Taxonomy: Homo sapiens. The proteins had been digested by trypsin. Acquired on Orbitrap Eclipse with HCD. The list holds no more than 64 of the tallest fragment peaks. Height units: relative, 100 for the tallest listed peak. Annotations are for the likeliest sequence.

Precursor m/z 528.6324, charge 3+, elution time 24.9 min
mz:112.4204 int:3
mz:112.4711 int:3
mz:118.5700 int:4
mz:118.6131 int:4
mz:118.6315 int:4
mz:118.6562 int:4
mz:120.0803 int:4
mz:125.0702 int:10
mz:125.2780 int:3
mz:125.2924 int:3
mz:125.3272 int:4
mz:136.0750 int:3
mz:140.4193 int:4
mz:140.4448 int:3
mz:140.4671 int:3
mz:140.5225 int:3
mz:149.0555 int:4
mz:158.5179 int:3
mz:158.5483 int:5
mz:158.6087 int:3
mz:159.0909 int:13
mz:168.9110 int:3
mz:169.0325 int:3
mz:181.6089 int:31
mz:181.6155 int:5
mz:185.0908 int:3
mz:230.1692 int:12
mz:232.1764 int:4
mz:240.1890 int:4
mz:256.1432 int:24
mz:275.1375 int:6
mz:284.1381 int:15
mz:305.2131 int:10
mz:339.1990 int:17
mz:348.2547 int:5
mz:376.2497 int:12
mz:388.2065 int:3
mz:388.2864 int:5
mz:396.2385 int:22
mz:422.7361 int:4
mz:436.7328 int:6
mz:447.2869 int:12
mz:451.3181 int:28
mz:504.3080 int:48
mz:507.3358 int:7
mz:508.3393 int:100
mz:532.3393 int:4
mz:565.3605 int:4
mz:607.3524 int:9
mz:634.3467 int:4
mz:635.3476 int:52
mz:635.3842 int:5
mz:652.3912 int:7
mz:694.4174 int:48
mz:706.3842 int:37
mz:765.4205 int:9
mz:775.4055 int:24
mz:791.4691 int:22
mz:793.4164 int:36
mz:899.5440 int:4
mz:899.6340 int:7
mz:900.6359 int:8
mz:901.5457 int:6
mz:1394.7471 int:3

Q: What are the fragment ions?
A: {"451.3181": "y1 +K(tmtpro)", "508.3393": "y2 +G", "694.4174": "y3 +W", "791.4691": "y4 +P", "396.2385": "y4++", "376.2497": "b1 +(tmtpro)-A", "447.2869": "b2 +A", "504.3080": "b3 +G", "635.3476": "b4 +M", "706.3842": "b5 +A", "793.4164": "b6 +S", "339.1990": "y3-NH3++", "775.4055": "b6-H2O", "348.2547": "a1", "607.3524": "a4", "765.4205": "a6", "185.0908": "internal-SP", "256.1432": "internal-PW-CO", "284.1381": "internal-PW", "159.0909": "imm. W", "305.2131": "tag ion"}

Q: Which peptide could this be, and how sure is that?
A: (tmtpro)-AAGMASPWGK(tmtpro)
ID confidence: confident, 99%
Could also be: none in contention

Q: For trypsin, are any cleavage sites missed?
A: No site was missed.